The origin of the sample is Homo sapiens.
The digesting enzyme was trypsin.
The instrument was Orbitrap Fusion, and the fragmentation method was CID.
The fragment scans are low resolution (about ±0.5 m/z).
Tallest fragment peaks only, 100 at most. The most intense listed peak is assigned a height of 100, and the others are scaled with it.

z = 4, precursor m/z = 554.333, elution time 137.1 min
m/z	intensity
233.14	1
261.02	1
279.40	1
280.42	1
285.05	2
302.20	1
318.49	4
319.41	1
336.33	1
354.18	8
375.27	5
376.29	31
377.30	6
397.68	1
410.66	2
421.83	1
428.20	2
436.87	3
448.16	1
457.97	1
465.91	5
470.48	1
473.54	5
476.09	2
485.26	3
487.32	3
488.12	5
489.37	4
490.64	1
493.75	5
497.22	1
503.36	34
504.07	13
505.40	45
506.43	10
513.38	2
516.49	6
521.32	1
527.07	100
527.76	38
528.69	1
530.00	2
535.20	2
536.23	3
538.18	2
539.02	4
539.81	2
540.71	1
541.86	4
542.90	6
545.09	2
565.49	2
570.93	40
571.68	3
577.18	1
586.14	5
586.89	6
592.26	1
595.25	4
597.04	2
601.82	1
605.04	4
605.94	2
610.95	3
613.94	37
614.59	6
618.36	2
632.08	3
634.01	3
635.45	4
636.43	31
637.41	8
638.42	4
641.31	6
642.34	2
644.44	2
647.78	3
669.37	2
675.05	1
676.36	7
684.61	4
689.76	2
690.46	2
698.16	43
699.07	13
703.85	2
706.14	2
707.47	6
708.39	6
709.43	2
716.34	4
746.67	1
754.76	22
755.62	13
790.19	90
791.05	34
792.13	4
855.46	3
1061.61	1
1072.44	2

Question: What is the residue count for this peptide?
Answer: It has 16 residues.

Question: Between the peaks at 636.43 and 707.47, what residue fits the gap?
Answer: The two peaks differ by 71.04; this matches alanine (A), residue mass 71.04.

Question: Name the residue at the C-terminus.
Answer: Lysine, i.e. K.

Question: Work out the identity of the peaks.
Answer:
- 376.29: y1
- 505.40: y2
- 636.43: y3
- 707.47: y4
- 504.07: y7^2
- 605.04: b9^2
- 698.16: b11^2
- 754.76: b12^2
- 790.19: b13^2
- 487.32: y2-H2O
- 377.30: y1+i
- 506.43: y2+i

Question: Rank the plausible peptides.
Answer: [TMT6plex]-RPVVLFGPIADIAMEK[TMT6plex] - confident